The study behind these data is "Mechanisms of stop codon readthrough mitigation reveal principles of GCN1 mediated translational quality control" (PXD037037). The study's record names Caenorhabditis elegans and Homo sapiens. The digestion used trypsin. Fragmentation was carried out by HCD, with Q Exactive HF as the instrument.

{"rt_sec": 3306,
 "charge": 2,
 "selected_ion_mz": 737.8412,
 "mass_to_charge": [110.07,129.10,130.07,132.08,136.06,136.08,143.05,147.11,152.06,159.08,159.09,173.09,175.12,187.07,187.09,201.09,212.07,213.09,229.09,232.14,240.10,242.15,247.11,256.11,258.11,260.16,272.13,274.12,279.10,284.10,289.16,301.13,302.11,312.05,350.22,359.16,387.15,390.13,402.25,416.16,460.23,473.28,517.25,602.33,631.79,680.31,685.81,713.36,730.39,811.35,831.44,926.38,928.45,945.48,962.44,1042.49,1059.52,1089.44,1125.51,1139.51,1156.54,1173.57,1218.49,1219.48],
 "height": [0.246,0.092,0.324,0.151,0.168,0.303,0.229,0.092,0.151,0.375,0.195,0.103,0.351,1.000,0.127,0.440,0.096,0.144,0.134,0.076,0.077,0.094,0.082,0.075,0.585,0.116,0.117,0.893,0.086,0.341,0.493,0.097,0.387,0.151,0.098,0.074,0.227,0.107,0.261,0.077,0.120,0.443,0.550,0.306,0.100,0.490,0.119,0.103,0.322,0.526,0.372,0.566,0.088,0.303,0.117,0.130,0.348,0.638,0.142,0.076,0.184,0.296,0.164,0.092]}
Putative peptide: DWNNNTQEAINR
Chance of being right: 99%
Modified residues: none; Bonds covered: 10 of 11; Protein match: CCHC-type domain-containing protein (CELE_F15D4.5, Q93513); Species: Caenorhabditis elegans; Observed mass: 1473.668 Da; Order not fixed by the main ion series: D1-W2
Peak labels: 159.09 imm W | 173.09 int(EA-CO) | 175.12 y1 | 201.09 int(EA) | 229.09 int(NN) | 272.13 y2-NH3 | 274.12 a2 | 284.10 b2-H2O | 289.16 y2 | 301.13 int(WN) | 302.11 b2 | 359.16 int(TQE) | 402.25 y3 | 416.16 b3 | 473.28 y4 | 602.33 y5 | 713.36 y6-NH3 | 730.39 y6 | 831.44 y7 | 928.45 y8-NH3 | 945.48 y8 | 1042.49 y9-NH3 | 1059.52 y9 | 1156.54 y10-NH3 | 1173.57 y10
Probable co-eluting peptide: DAAEYDMYGNNGR, 2+, precursor 738.30. Ions: 187.07 b2 | 232.14 y2 | 258.11 b3 | 387.15 b4 | 460.23 y4 | 517.25 y5 | 680.31 y6 | 811.35 y7 | 926.38 y8 | 1089.44 y9 | 1218.49 y10